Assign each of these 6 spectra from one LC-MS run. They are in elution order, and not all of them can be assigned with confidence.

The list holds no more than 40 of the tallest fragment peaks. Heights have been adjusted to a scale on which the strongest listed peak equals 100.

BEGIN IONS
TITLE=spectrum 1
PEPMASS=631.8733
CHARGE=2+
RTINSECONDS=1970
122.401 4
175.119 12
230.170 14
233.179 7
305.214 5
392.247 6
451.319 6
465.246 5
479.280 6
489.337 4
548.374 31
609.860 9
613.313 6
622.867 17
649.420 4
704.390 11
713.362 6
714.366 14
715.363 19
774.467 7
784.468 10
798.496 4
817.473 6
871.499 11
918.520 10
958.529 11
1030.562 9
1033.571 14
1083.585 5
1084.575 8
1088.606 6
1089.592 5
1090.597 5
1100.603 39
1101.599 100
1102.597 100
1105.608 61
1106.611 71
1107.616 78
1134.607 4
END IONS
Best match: (+304.21)-SSPGALTLGR, fairly confident
Chemical formula: C48[13C]7H96N14[15N]2O17
Monoisotopic mass: 1261.7315 Da
Observed mass: 1261.732 Da
Order not fixed by the main ion series: P3-A5, L8-G9
Peak assignments:
ion	m/z
y1+	175.12
tag ion	305.21
b1+	392.25
b2+	479.28
parent-H2O++	622.87
b5+	704.39
y8+	784.47
b6+	817.47
y9+	871.50
b7+	918.52

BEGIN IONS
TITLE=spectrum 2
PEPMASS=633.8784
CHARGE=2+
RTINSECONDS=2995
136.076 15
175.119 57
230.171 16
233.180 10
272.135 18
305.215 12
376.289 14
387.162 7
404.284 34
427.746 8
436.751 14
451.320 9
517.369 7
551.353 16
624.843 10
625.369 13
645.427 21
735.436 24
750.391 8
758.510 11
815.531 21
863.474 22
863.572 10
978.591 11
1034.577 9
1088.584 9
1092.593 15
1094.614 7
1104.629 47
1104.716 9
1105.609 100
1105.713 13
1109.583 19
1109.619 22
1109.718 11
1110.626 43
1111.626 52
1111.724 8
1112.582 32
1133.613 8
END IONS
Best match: (+304.21)-VLQLGYNR, confident
Chemical formula: C51[13C]7H96N14[15N]2O15
Monoisotopic mass: 1265.7417 Da
Observed mass: 1265.742 Da
Order not fixed by the main ion series: none
Peak assignments:
ion	m/z
Y immonium	136.08
y1+	175.12
y2-NH3+	272.14
tag ion	305.22
a1+	376.29
b1+	404.28
b2+	517.37
parent-NH3++	625.37
b3+	645.43
y6+	750.39
b4+	758.51
b5+	815.53
y7+	863.47
b6+	978.59

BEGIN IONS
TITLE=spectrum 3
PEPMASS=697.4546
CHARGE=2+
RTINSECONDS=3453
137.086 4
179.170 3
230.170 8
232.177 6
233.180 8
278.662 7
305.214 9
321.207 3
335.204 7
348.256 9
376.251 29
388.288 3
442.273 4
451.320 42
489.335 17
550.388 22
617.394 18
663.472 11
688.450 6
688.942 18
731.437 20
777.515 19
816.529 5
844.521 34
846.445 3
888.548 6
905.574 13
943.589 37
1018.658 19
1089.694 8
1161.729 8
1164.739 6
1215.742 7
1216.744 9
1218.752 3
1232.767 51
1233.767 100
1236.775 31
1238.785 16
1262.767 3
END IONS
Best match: (+304.21)-ALQNLVK(+304.21), confident
Chemical formula: C51[13C]14H114N12[15N]4O16
Monoisotopic mass: 1392.8950 Da
Observed mass: 1392.895 Da
Order not fixed by the main ion series: none
Peak assignments:
ion	m/z
tag ion	305.21
a1+	348.26
b1+	376.25
y1+	451.32
b2+	489.34
y2+	550.39
b3+	617.39
y3+	663.47
parent-H2O++	688.45
parent-NH3++	688.94
b4+	731.44
y4+	777.52
a5+	816.53
b5+	844.52
y5-NH3+	888.55
y5+	905.57
b6+	943.59
y6+	1018.66

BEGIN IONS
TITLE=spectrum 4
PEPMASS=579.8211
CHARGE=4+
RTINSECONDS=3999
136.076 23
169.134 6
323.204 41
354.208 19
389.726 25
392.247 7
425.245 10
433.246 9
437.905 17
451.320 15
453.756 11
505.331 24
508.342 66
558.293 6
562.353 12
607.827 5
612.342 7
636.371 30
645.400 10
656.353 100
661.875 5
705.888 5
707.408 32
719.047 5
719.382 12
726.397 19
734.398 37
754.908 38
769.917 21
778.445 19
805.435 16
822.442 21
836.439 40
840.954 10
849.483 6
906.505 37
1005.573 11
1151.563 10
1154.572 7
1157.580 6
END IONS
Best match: (+304.21)-SIMAAAGVPVVEGYHGK(+304.21) + a sodium ion in place of a proton (+21.982 Da) (site open), fairly confident
Observed mass: 2315.255 Da
Peak assignments:
ion	m/z
Y immonium	136.08
y3++	323.20
b1+	392.25
y5++	433.25
y9+++	437.91
y1+	451.32
b2+	505.33
y2+	508.34
y7++	558.29
y8++	607.83
b3+	636.37
y3+	645.40
y9++	656.35
y10++	705.89
b4+	707.41
y11++	734.40
y12++	769.92
b5+	778.45
y13++	805.44
y14++	840.95
b6+	849.48
b7+	906.51
b8+	1005.57

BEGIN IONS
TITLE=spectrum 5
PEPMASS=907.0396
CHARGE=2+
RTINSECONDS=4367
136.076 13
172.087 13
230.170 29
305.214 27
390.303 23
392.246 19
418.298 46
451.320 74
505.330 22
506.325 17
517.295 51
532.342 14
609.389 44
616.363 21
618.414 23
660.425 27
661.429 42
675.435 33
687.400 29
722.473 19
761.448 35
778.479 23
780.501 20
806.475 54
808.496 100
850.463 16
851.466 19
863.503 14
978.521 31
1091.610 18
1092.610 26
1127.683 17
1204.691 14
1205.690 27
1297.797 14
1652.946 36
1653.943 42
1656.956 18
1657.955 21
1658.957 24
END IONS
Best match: (+304.21)-PDVAYQLISAK(+304.21), confident
Chemical formula: C71[13C]14H139N15[15N]4O23
Monoisotopic mass: 1812.0642 Da
Observed mass: 1812.065 Da
Order not fixed by the main ion series: P1-D2, S9-A10
Peak assignments:
ion	m/z
Y immonium	136.08
tag ion	305.21
y1+	451.32
y2-NH3+	505.33
b2+	517.30
y3+	609.39
b3+	616.36
b4+	687.40
y4+	722.47
b5+	850.46
b6+	978.52
b7+	1091.61
b8+	1204.69

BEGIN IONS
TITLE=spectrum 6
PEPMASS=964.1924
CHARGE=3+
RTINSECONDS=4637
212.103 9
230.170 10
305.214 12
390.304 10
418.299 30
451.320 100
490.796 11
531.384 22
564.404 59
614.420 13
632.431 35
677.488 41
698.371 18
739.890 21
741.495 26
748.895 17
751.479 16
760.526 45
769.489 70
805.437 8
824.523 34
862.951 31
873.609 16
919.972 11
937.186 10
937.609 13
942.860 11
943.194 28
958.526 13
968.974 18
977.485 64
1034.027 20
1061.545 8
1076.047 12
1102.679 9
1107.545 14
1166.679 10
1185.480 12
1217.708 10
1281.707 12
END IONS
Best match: (+304.21)-IITHPNFNGN(-17.03)TLDNDIM(+15.99)LIK(+304.21), leaning; else (+304.21)-IITHPNFN(-17.03)GNTLDNDIM(+15.99)LIK(+304.21), doubtful
The peaks do not settle the modification site.
Observed mass: 2889.555 Da
Peak assignments (best match):
ion	m/z
int. PN	212.10
tag ion	305.21
a1+	390.30
b1+	418.30
y1+	451.32
b6++	490.80
b2+	531.38
y2+	564.40
b3-H2O+	614.42
b3+	632.43
y3+	677.49
b10++	698.37
b11-H2O++	739.89
a4+	741.50
b11++	748.90
b4-H2O+	751.48
y4-CH4SO+	760.53
b4+	769.49
b12++	805.44
y4+	824.52
b13++	862.95
y5-CH4SO+	873.61
b14++	919.97
y5+	937.61
parent-CH4SO+++	942.86
parent-CH4SO+++ iso1	943.19
parent-NH3+++	958.53
b15-NH3++	968.97
b15++	977.49
b16++	1034.03
y16++	1061.55
y7-CH4SO+	1102.68
b17++	1107.55
y7+	1166.68
y8-CH4SO+	1217.71
y8+	1281.71

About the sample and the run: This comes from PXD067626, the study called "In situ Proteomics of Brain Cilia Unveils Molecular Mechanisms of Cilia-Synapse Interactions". Sample: Mus musculus. Sample conditions: extract: streptavidin-enriched biotinylated proteins; fraction: fraction 9. Digestion was done with trypsin. The data were collected using HCD fragmentation.